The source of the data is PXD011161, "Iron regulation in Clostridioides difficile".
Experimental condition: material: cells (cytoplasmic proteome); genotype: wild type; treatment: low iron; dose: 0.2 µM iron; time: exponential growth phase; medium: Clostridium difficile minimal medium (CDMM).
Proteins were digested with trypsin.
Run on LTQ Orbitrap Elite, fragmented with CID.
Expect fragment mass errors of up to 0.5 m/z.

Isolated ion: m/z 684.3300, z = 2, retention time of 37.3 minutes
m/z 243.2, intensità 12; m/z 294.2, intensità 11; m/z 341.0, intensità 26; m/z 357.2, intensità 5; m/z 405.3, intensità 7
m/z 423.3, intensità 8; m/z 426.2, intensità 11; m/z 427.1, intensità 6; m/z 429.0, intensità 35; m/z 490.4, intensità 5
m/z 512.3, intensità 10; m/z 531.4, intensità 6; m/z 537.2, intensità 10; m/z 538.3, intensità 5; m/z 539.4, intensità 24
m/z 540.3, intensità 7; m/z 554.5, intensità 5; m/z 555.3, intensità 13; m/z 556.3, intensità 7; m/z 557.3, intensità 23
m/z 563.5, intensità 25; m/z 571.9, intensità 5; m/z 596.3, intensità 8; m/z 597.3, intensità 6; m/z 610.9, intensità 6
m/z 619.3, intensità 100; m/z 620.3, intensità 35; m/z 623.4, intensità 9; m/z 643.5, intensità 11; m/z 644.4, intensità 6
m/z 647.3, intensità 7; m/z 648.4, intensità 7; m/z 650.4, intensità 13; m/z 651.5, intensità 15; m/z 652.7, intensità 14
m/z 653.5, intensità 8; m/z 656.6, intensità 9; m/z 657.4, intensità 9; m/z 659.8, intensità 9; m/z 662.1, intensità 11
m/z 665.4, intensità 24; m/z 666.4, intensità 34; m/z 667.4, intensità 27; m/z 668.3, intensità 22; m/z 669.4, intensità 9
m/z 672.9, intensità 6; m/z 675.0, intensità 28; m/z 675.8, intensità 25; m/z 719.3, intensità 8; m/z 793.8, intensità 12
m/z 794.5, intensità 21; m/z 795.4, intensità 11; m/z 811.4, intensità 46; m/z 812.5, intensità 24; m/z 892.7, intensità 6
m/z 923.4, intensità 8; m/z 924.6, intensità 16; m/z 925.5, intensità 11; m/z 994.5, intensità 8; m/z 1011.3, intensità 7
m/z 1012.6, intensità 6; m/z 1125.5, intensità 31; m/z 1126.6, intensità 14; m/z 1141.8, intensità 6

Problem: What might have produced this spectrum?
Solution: IENSLQPYEM[+15.9949]K, probability 0.99

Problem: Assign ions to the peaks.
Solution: y2 294.2 | y3 423.3 | y6 811.4 | y8 1011.3 | y9 1125.5 | y9 2+ 563.5 | b2 243.2 | b3 357.2 | b5 557.3 | y3-H2O 405.3 | y8-NH3 994.5 | b4-H2O 426.2 | b5-H2O 539.4 | a6 657.4 | y6 M+1 812.5 | y9 M+1 1126.6

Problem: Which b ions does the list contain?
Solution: b2, b3 and b5.